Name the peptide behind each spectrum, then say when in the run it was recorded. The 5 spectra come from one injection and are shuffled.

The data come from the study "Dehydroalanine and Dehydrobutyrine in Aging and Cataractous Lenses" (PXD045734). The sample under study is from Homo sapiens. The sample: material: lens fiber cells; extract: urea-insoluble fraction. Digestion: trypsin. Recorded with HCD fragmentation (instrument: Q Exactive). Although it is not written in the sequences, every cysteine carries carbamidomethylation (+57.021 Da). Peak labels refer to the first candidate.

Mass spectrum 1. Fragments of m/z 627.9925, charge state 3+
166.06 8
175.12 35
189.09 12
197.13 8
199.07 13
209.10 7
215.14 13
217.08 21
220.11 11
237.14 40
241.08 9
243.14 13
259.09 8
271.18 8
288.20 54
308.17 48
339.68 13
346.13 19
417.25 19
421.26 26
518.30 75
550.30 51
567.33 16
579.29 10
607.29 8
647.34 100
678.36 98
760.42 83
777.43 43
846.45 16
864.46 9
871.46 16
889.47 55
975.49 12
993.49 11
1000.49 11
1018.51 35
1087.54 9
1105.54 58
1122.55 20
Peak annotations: 175.12 -> y1+ +R, 288.20 -> y2+ +L, 417.25 -> y3+ +Q[Deamidated], 518.30 -> y4+ +T, 647.34 -> y5+ +E, 760.42 -> y6+ +L, 889.47 -> y7+ +E, 1018.51 -> y8+ +Q[Deamidated], 1105.54 -> y9+ +S, 237.14 -> b2+ +VH, 308.17 -> b3+ +A, 421.26 -> b4+ +L, 550.30 -> b5+ +E, 678.36 -> b6+ +Q, 339.68 -> b6++, 777.43 -> b7+ +V, 864.46 -> b8+ +S, 1122.55 -> b10+ +Q[Deamidated]E, 271.18 -> y2-NH3+, 871.46 -> y7-H2O+, 1000.49 -> y8-H2O+, 1087.54 -> y9-H2O+, 846.45 -> b8-H2O+, 975.49 -> b9-H2O+, 189.09 -> int(SQ[Deamidated]-CO), 199.07 -> int(SQ[Deamidated]-H2O), 209.10 -> int(HA), 215.14 -> int(LE-CO), 217.08 -> int(SQ[Deamidated]), 241.08 -> int(Q[Deamidated]E-H2O), 243.14 -> int(LE), 259.09 -> int(Q[Deamidated]E), 346.13 -> int(SQ[Deamidated]E)
Plausible peptides:
  VHALEQVSQ[Deamidated]ELETQ[Deamidated]LR (secure)
Recorded at 41.3 min

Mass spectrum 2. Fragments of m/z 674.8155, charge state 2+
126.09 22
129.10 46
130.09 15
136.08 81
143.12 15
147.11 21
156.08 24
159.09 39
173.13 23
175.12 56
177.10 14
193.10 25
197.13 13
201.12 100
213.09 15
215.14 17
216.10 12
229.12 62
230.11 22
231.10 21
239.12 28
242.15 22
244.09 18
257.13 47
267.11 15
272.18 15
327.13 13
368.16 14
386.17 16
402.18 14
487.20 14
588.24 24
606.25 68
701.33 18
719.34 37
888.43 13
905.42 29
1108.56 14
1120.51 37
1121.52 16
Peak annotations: 257.13 -> y2+ +HT, 386.17 -> y3+ +E, 606.25 -> y5+ +GY, 719.34 -> y6+ +I, 905.42 -> y7+ +W, 1120.51 -> y10+ +SGA, 229.12 -> b2+ +VE, 239.12 -> y2-H2O+, 368.16 -> y3-H2O+, 588.24 -> y5-H2O+, 701.33 -> y6-H2O+, 201.12 -> a2+, 216.10 -> int(SGA), 267.11 -> int(EH), 402.18 -> int(SGAW), 487.20 -> int(GYEH), 136.08 -> imm Y, 159.09 -> imm W
Plausible peptides:
  VESGAWIGYEHT (secure)
Recorded at 30.9 min

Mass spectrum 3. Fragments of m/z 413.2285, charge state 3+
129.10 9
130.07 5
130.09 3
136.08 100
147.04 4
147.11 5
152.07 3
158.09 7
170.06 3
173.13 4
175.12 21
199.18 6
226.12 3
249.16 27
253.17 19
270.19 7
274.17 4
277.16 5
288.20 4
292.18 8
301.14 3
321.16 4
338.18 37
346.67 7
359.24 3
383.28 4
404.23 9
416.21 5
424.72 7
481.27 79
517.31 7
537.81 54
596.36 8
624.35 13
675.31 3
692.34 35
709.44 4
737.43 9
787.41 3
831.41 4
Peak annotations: 175.12 -> y1+ +R, 338.18 -> y2+ +Y, 692.34 -> y5+ +PQE, 346.67 -> y5++, 424.72 -> y6++ +R, 481.27 -> y7++ +L, 537.81 -> y8++ +L, 277.16 -> b2+ +YL, 158.09 -> y1-NH3+, 321.16 -> y2-NH3+, 675.31 -> y5-NH3+, 831.41 -> y6-NH3+, 416.21 -> y6-NH3++, 249.16 -> a2+, 226.12 -> int(PQ), 270.19 -> int(LR), 383.28 -> int(LLR), 136.08 -> imm Y
Plausible peptides:
  YLLRPQEYR (secure)
Recorded at 26.2 min

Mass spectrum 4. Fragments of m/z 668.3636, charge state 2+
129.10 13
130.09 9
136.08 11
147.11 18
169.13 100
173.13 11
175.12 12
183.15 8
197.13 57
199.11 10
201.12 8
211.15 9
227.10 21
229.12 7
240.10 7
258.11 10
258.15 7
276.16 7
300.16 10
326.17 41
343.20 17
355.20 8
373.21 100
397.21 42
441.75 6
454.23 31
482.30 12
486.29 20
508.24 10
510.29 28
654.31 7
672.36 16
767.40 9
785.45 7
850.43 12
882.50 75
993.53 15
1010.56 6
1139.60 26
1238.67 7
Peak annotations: 147.11 -> y1+ +K, 276.16 -> y2+ +E, 373.21 -> y3+ +P, 486.29 -> y4+ +I, 672.36 -> y6+ +GE, 785.45 -> y7+ +L, 882.50 -> y8+ +P, 441.75 -> y8++, 1010.56 -> y9+ +Q, 1139.60 -> y10+ +E, 1238.67 -> y11+ +V, 197.13 -> b2+ +PV, 326.17 -> b3+ +E, 454.23 -> b4+ +Q, 850.43 -> b8+, 129.10 -> y1-H2O+, 130.09 -> y1-NH3+, 258.15 -> y2-H2O+, 355.20 -> y3-H2O+, 993.53 -> y9-NH3+, 169.13 -> a2+, 183.15 -> int(PL-CO), 199.11 -> int(PE-CO), 201.12 -> int(VE-CO), 211.15 -> int(PL), 227.10 -> int(PE), 229.12 -> int(VE), 240.10 -> int(EQ-H2O), 258.11 -> int(EQ), 300.16 -> int(LGE), 397.21 -> int(PLGE), 510.29 -> int(PLGEI)
Plausible peptides:
  PVEQPLGEIPEK (secure)
Recorded at 29.1 min

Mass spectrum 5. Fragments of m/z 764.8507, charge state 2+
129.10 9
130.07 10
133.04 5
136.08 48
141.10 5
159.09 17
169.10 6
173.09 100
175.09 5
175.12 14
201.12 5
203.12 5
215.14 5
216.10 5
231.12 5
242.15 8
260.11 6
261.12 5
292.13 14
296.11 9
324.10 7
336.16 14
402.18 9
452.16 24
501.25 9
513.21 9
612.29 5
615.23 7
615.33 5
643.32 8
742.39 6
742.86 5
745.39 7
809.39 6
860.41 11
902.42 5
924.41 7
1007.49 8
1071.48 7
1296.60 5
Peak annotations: 173.09 -> y2+ +PG, 336.16 -> y3+ +Y, 242.15 -> b2+ +IQ, 643.32 -> b6+, 742.39 -> b7+ +V, 902.42 -> b8+ +C, 615.33 -> a6+, 216.10 -> int(QS), 260.11 -> int(VC), 261.12 -> int(YP), 292.13 -> int(YQ), 296.11 -> int(CY-CO), 324.10 -> int(CY), 402.18 -> int(SGAW), 452.16 -> int(CYQ), 615.23 -> int(CYQY), 133.04 -> imm C(cam), 136.08 -> imm Y, 159.09 -> imm W
Plausible peptides:
  IQSGAWVCYQYPG (secure)
Recorded at 35.7 min